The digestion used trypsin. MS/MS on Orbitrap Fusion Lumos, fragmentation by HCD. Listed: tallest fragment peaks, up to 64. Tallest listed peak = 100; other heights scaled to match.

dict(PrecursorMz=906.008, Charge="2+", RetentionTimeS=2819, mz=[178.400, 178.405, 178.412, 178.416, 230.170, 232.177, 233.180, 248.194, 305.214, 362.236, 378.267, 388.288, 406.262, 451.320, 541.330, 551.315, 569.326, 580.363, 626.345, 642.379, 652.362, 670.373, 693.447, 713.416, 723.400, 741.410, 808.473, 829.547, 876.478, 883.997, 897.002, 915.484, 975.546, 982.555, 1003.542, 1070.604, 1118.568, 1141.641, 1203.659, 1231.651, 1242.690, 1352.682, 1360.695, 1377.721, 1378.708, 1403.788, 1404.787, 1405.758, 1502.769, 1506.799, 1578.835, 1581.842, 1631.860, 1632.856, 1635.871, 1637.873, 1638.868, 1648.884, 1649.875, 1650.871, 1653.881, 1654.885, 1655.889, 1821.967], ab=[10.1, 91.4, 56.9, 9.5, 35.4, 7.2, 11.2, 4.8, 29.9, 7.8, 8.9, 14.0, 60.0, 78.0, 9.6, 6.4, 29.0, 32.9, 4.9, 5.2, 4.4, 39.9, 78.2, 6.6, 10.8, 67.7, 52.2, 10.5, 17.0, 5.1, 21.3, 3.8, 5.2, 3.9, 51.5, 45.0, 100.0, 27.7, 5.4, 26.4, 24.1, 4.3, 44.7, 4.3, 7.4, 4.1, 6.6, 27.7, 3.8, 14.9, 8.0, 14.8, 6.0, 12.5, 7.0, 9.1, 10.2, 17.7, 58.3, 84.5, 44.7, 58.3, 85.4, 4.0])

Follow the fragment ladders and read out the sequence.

In neutral form, the 2+ precursor at m/z 906.008 has a mass of 1810.001 Da.

Reading from the C-terminal end, the y series starts at water plus a proton (19.018):
y1 451.320: +432.302 = K(+304.21)
y2 580.363: +129.043 = E
y3 693.447: +113.084 = L/I
y4 808.473: +115.026 = D
y6 1070.604: +262.131 = perhaps V + Y (order unknown)
y7 1141.641: +71.037 = A
y8 1242.690: +101.049 = T
y9 1405.758: +163.068 = Y
Spacing between the final y ion and MH+: 405.25 = T with the terminal +304.21

b series, read from the N-terminus, starting from a proton (1.007):
b1 406.262: +405.255 = T with the terminal +304.21
b2 569.326: +163.064 = Y
b3 670.373: +101.047 = T
b4 741.410: +71.037 = A
b6 1003.542: +262.132 = perhaps V + Y (order unknown)
b7 1118.568: +115.026 = D
b8 1231.651: +113.083 = L/I
b9 1360.695: +129.044 = E
How far from the last b ion to MH+ minus water? 432.30 = K(+304.21)

Together the steps give (tmtpro)-TYTA[gap 262.132]DLEK(tmtpro), with each open stretch written as its mass. Read L as L or I.

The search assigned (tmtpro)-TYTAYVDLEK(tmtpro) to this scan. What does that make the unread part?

262.132 = YV (calculated 262.132)
Whole peptide: calculated 1810.001 Da, measured 1810.001.

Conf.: very high
Matched peaks:
451.320  y1
580.363  y2
693.447  y3
808.473  y4
1070.604  y6
1141.641  y7
1242.690  y8
1405.758  y9
406.262  b1
569.326  b2
670.373  b3
741.410  b4
1003.542  b6
1118.568  b7
1231.651  b8
1360.695  b9
551.315  b2-H2O
652.362  b3-H2O
723.400  b4-H2O
378.267  a1
541.330  a2
642.379  a3
713.416  a4
975.546  a6
1203.659  a8
897.002  prec-H2O++
305.214  cleaved tag